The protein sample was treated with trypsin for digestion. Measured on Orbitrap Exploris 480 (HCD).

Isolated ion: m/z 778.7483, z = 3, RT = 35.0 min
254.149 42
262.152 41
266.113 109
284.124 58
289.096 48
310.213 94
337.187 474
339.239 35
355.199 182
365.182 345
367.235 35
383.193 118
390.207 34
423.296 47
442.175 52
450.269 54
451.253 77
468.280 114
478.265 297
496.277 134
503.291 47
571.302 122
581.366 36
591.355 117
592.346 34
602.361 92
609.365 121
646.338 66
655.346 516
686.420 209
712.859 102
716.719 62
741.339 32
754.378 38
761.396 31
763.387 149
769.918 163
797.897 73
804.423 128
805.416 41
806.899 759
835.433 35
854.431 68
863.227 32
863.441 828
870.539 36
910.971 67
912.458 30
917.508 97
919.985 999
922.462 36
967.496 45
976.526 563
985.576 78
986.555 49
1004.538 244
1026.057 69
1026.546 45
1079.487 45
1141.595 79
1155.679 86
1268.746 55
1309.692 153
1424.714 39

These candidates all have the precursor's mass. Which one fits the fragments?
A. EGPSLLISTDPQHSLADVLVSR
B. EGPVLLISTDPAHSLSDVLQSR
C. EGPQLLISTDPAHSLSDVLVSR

EGPVLLISTDPAHSLSDVLQSR, option B. The b and y ion matches total 3 for A, 23 for B and 3 for C.

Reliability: 99%
What each peak is: internal-GPV (254.15); y2 (262.15); b3-H2O (266.11); b3 (284.12); internal-PVL (310.21); a4 (355.20); b4-H2O (365.18); internal-GPVL (367.24); b4 (383.19); y3 (390.21); internal-PVLL (423.30); a5 (468.28); b5-H2O (478.27); b5 (496.28); y4 (503.29); y10(2+) (571.30); a6 (581.37); b6-H2O (591.36); y5 (602.36); b6 (609.37); y12-H2O(2+) (646.34); y12(2+) (655.35); y13(2+) (712.86); y14-H2O(2+) (754.38); y14(2+) (763.39); y15-H2O(2+) (797.90); y7 (804.42); y15(2+) (806.90); y16-H2O(2+) (854.43); y16(2+) (863.44); y17-H2O(2+) (910.97); y8 (917.51); y17(2+) (919.99); y18(2+) (976.53); y9 (1004.54); y19(2+) (1026.06); y10 (1141.60); y12 (1309.69); y13 (1424.71)